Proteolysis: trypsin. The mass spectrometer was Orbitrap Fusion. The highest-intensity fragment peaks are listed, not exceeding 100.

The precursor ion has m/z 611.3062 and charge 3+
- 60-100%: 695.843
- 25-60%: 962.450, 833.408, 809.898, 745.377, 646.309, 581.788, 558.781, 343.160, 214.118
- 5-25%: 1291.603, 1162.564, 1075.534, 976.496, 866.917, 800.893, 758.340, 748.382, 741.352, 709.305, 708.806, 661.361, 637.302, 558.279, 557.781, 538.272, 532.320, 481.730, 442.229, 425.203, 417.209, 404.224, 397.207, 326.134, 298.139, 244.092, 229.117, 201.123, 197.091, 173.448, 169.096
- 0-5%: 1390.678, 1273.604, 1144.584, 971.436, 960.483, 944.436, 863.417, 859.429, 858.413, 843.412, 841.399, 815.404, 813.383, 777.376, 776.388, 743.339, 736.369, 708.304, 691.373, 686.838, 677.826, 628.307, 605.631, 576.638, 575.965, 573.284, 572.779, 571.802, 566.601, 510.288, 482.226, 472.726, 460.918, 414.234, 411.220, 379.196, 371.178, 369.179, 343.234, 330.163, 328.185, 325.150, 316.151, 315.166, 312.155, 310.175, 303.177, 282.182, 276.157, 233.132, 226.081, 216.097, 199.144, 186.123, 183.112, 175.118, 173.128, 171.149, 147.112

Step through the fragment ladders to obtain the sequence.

The precursor sits at m/z 611.3062 with charge 3+, so the neutral mass is 1830.897 Da.

y series, reading in from the C-terminus, initial value water plus a proton (19.018):
y1 175.118: +156.100 = R
y? 303.177: +128.059 = possibly Q, or A + G (order not shown)
y? 404.224: +101.047 = T
y? 532.320: +128.096 = K
y? 661.361: +129.041 = E
y? 776.388: +115.027 = D
y? 833.408: +57.020 = G
y? 962.450: +129.042 = E
y? 1075.534: +113.084 = L/I
y? 1162.564: +87.030 = S
y? 1291.603: +129.039 = E
y? 1390.678: +99.075 = V
The whole peptide (MH+) lies 441.23 above the last y ion, matching a gap, not read here

b ions, from the N-terminus, starting at a proton (1.007):
b2 214.118: +213.111 = possibly G + R, or N + V (order not shown)
b3 343.160: +129.042 = E
b4 442.229: +99.069 = V

The steps fix {213.111}EVVESLEGDEKT{128.059}R, where a mass stands for residues that they leave open. L stands for leucine or isoleucine, which have the same mass.

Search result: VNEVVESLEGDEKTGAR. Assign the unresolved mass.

213.111 = VN (calculated 213.111)
128.059 = GA (calculated 128.059)
The peptide's calculated mass is 1830.896 Da.

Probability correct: 99%
Marked peaks: y1 at 175.118, y3 at 303.177, y4 at 404.224, y5 at 532.320, y6 at 661.361, y7 at 776.388, y8 at 833.408, y8++ at 417.209, y9 at 962.450, y9++ at 481.730, y10 at 1075.534, y10++ at 538.272, y11 at 1162.564, y11++ at 581.788, y12 at 1291.603, y12++ at 646.309, y13 at 1390.678, y13++ at 695.843, y14++ at 745.377, y15++ at 809.898, y16++ at 866.917, b2 at 214.118, b3 at 343.160, b4 at 442.229, y8-H2O at 815.404, y9-H2O at 944.436, y9-H2O++ at 472.726, y11-H2O++ at 572.779, y12-H2O at 1273.604, y12-H2O++ at 637.302, y13-H2O++ at 686.838, y14-H2O++ at 736.369, y15-H2O++ at 800.893, y16-NH3++ at 858.413, b2-NH3 at 197.091, b3-H2O at 325.150, b3-NH3 at 326.134, b4-NH3 at 425.203, a2 at 186.123, a3 at 315.166, a4 at 414.234, parent-NH3+++ at 605.631, internal-VV-CO at 171.149, internal-SL-CO at 173.128, internal-SL-H2O at 183.112, internal-VV at 199.144, internal-SL at 201.123, internal-NE-CO at 216.097, internal-NE-H2O at 226.081, internal-EV at 229.117, internal-NE at 244.092, internal-VES-H2O at 298.139, internal-EVV-H2O at 310.175, internal-ESL-H2O at 312.155, internal-VES at 316.151, internal-EVV at 328.185, internal-ESL at 330.163, y11-H2O++ 13C at 573.284